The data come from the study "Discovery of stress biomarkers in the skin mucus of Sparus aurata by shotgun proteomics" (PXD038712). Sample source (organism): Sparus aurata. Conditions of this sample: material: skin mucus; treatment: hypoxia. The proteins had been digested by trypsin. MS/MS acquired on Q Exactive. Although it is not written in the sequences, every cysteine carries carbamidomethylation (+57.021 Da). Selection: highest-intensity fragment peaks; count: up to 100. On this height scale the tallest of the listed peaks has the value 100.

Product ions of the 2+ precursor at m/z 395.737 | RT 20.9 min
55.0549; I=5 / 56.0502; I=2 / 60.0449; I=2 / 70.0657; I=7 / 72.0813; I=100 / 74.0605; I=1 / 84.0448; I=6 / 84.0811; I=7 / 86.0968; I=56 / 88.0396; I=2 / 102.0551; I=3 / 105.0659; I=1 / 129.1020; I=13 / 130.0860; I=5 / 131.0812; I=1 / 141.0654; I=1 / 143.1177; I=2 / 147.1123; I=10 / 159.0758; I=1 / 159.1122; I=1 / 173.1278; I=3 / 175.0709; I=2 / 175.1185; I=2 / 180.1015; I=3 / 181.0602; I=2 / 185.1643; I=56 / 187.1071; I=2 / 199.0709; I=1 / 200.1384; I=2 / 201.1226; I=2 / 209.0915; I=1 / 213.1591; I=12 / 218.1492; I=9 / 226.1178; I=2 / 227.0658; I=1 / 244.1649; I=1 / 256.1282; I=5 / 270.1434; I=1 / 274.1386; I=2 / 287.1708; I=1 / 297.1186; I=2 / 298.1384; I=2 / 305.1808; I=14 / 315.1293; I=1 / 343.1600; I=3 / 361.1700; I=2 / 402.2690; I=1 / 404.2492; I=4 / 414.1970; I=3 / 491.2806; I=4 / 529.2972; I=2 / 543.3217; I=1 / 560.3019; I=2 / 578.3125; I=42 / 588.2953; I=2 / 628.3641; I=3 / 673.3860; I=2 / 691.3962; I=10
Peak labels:
imm S: 60.0449
imm V: 72.0813
imm K-NH3: 84.0811
imm L/I: 86.0968
y1-H2O: 129.1020
y1-NH3: 130.0860
SA-CO internal: 131.0812
SA-H2O internal: 141.0654
y1: 147.1123
SA internal: 159.0758
SV-CO internal: 159.1122
SS internal: 175.0709
a2: 185.1643
SV internal: 187.1071
y2-H2O: 200.1384
y2-NH3: 201.1226
b2: 213.1591
y2: 218.1492
SSV-H2O internal: 256.1282
SSV internal: 274.1386
y3-H2O: 287.1708
y3: 305.1808
SSVS internal: 361.1700
y4: 404.2492
y5: 491.2806
y6-H2O: 560.3019
y6: 578.3125
y7-H2O: 673.3860
y7: 691.3962
Candidate sequences:
1. VLSSVSAK: near certain, 99%
Modifications: none
Formula: C34H63N9O12
Intensity explained: 85%
Bond coverage: 7 of 7
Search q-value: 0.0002
Protein: 14-3-3 domain-containing protein (ywhaq, A0A671YPV9)
Position in protein: 62-69